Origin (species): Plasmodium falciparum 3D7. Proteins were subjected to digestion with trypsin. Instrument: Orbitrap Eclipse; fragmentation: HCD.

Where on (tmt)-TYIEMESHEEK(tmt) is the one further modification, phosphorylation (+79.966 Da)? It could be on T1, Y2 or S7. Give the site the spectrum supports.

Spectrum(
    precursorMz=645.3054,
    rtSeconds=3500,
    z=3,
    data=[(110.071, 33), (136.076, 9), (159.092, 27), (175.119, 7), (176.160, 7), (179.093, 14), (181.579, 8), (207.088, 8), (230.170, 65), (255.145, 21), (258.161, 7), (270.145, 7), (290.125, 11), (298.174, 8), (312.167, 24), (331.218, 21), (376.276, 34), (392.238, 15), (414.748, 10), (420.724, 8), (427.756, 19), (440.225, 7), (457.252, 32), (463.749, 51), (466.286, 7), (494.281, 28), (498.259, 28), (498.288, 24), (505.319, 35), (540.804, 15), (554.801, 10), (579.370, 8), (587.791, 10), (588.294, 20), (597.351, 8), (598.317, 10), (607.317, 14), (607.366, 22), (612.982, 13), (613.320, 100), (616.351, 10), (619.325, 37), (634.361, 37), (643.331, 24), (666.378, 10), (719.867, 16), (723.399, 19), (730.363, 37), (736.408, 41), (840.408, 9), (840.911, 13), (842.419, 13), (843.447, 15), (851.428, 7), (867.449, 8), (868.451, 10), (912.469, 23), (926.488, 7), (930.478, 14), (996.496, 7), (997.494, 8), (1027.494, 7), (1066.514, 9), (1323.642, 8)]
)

Supporting ion data: b2+ at 494.281, b3+ at 607.366 and b4+ at 736.408. Fit: S7, not Y2. A fit to b2+ at 494.281, b3+ at 607.366 and b4+ at 736.408 is obtained with S7 and not with T1. Result: site S7, (tmt)-TYIEMES(ph)HEEK(tmt).

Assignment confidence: 0.99
Identified fragments: 110.071 (imm(H)); 136.076 (imm(Y)); 230.170 (whole tag); 331.218 (b1+); 376.276 (y1+); 420.724 (y5-H3PO4++); 466.286 (a2+); 494.281 (b2+); 505.319 (y2+); 579.370 (a3+); 607.366 (b3+); 616.351 (y3-H2O+); 634.361 (y3+); 736.408 (b4+); 867.449 (b5+); 996.496 (b6+); 997.494 (b6+ isotope)